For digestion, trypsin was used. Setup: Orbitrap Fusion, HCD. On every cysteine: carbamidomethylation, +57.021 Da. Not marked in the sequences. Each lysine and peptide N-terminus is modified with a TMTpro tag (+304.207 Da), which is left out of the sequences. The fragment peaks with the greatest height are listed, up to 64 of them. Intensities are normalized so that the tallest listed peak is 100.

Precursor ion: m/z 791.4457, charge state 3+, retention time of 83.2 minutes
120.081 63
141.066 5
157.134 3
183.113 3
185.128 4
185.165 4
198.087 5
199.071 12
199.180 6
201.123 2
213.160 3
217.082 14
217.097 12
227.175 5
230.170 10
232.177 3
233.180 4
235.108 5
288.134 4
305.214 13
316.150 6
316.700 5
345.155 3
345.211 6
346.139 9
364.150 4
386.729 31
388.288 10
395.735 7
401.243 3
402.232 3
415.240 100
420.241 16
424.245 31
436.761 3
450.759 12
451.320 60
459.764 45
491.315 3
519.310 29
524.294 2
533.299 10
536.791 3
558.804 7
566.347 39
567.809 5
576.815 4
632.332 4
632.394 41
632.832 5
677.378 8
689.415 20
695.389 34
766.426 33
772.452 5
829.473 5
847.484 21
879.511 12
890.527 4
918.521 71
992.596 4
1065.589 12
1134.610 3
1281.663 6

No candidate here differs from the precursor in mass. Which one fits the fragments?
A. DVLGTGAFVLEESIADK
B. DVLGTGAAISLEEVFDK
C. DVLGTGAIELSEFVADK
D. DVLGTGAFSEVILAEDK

Answer D: DVLGTGAFSEVILAEDK. Matched b and y fragment ions: 9 for A, 8 for B, 8 for C and 14 for D.

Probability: 99%
Fragment annotation:
120.081 imm(F)
157.134 int LA-CO
185.128 int LA
185.165 int VL-CO
199.071 int SE-H2O
199.180 int IL-CO
213.160 int VL
217.082 int SE
217.097 int FS-H2O
227.175 int IL
235.108 int FS
305.214 intact tag
316.150 int SEV
346.139 int FSE-H2O
364.150 int FSE
420.241 b1
451.320 y1
491.315 a2
519.310 b2
566.347 y2
632.394 b3
677.378 y3-H2O
689.415 b4
695.389 y3
766.426 y4
772.452 b5-H2O
829.473 b6-H2O
847.484 b6
879.511 y5
890.527 a7
918.521 b7
992.596 y6
1065.589 b8
1134.610 b9-H2O
1281.663 b10